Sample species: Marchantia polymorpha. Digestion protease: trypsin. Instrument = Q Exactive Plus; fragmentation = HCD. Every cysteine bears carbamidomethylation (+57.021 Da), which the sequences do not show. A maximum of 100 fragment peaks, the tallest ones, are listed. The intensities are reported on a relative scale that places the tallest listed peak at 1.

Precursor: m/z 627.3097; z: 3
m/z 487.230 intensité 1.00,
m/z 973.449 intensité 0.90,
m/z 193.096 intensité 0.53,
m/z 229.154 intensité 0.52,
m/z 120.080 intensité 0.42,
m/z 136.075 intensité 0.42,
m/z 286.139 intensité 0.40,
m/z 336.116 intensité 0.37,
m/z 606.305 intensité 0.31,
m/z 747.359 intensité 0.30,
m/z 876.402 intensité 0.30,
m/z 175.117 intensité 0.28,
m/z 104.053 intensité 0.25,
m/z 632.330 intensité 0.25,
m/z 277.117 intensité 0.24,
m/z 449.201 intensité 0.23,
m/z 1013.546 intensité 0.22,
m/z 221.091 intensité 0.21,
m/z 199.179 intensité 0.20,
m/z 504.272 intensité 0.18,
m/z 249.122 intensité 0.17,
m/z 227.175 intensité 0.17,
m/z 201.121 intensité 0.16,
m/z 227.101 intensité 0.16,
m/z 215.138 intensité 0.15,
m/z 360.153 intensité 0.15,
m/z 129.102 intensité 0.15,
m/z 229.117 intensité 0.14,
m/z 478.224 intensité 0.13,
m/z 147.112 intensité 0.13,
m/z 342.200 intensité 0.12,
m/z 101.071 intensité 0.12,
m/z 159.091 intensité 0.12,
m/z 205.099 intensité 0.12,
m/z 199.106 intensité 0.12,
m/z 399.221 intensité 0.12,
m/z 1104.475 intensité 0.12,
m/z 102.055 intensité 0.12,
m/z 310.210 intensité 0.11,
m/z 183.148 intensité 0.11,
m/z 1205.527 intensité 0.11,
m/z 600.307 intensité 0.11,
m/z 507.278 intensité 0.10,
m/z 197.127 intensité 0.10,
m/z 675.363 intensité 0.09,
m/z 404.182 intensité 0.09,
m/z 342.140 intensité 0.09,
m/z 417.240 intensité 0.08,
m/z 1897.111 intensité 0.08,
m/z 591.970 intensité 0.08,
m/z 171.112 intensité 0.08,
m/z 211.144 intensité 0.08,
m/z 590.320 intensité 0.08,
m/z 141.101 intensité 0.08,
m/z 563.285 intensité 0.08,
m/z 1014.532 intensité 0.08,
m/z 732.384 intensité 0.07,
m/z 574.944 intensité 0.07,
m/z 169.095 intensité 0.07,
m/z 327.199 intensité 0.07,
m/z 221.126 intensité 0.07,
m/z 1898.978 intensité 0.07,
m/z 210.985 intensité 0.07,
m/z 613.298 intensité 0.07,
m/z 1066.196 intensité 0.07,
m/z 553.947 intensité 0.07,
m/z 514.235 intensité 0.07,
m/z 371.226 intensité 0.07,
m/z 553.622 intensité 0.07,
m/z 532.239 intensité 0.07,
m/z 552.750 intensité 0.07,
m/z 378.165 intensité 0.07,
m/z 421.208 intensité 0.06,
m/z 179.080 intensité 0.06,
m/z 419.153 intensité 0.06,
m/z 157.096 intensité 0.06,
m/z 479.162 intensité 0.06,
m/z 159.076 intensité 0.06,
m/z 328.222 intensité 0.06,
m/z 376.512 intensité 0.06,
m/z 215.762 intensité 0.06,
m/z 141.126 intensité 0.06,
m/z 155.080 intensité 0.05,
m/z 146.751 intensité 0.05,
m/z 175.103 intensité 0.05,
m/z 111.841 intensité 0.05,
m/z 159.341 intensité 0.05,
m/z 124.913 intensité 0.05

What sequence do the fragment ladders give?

With m/z 627.3097 and charge 3+, the precursor has a neutral mass of 1878.907 Da.

With water plus a proton (19.018) as the starting point, the y ladder from the C-terminus reads:
y1 175.117: +156.099 = R
y3 417.240: +242.123 = a mass that would fit E + L/I, or K + N
y4 504.272: +87.032 = S
y5 632.330: +128.058 = Q
y6 747.359: +115.029 = D
y7 876.402: +129.043 = E
y8 973.449: +97.047 = P
y9 1104.475: +131.026 = M
y10 1205.527: +101.052 = T
From the last y ion up to MH+: 674.39 = a stretch of undetermined residues

b series | from N-terminus | start H+ (1.007):
b2 221.091: +220.084 = a mass that would fit G + Y
b3 336.116: +115.025 = D
b4 449.201: +113.085 = L/I
b6 675.363: +226.162 = maybe L/I + L/I

What the steps support is {220.084}DL{226.162}TMPEDQS{242.123}R; they leave the rest open. Read L as L or I.

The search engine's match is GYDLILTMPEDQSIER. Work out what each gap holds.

GY weighs 220.085, for the gap of 220.084.
IL weighs 226.168, for the gap of 226.162.
IE weighs 242.127, for the gap of 242.123.
Calculated mass 1878.903 Da; observed 1878.907 Da.

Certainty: confident
Annotation:
175.117 y1
417.240 y3
504.272 y4
632.330 y5
747.359 y6
876.402 y7
973.449 y8
487.230 y8++
1104.475 y9
552.750 y9++
1205.527 y10
221.091 b2
336.116 b3
449.201 b4
675.363 b6
478.224 y8-H2O++
193.096 a2
421.208 a4
197.127 internal LT-H2O
199.106 internal PE-CO
199.179 internal LI-CO
201.121 internal SI
215.138 internal LT
227.101 internal PE
227.175 internal LI
229.117 internal DL
310.210 internal ILT-H2O
328.222 internal ILT
342.200 internal DLI
101.071 imm. Q
102.055 imm. E
104.053 imm. M
136.075 imm. Y